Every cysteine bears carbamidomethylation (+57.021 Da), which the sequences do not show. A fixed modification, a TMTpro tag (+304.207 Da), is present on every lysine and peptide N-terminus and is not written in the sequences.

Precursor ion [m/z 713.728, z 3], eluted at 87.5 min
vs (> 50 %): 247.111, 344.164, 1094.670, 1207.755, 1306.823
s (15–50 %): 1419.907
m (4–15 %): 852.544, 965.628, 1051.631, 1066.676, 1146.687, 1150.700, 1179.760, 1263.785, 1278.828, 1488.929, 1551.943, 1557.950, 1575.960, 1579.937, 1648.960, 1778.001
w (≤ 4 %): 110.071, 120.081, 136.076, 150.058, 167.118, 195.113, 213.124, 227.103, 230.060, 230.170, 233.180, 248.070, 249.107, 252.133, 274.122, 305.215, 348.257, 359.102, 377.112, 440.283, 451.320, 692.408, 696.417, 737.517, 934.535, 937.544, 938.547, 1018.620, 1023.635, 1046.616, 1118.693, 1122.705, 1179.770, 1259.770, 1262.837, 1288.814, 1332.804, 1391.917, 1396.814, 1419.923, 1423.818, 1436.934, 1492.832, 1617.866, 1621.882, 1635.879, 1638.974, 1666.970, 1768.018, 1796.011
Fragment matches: 150.06 = y1; 167.12 = internal PP-CO; 195.11 = internal PP; 227.10 = internal EP; 230.06 = internal CS-H2O; 247.11 = y2; 248.07 = internal CS; 274.12 = internal LC; 305.22 = tag ion; 344.16 = y3; 359.10 = internal CSE-H2O; 377.11 = internal CSE; 737.52 = b1; 852.54 = b2; 965.63 = b3; 1066.68 = a4; 1094.67 = b4; 1179.76 = a5; 1207.76 = b5; 1278.83 = a6; 1288.81 = b6-H2O; 1306.82 = b6; 1391.92 = a7; 1419.91 = b7; 1551.94 = a8; 1579.94 = b8; 1638.97 = a9; 1648.96 = b9-H2O; 1666.97 = b9; 1768.02 = a10; 1778.00 = b10-H2O; 1796.01 = b10
Peptide: KDLEIVLCSEPPM
Chance of being right: 99%
Theoretical neutral mass: 2138.1612 Da | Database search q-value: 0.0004 | Species: Rattus norvegicus | Order not fixed by the main ion series: none

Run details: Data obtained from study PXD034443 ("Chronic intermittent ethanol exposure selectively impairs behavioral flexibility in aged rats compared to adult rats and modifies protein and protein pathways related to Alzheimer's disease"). The sample derives from Rattus norvegicus. Conditions of this sample: material: hippocampus; time: aged (70 weeks old at start); tmt mix: ethanol gavage and water gavage rats; fraction: 2. The digesting enzyme was trypsin. The spectra were recorded on Q Exactive HF.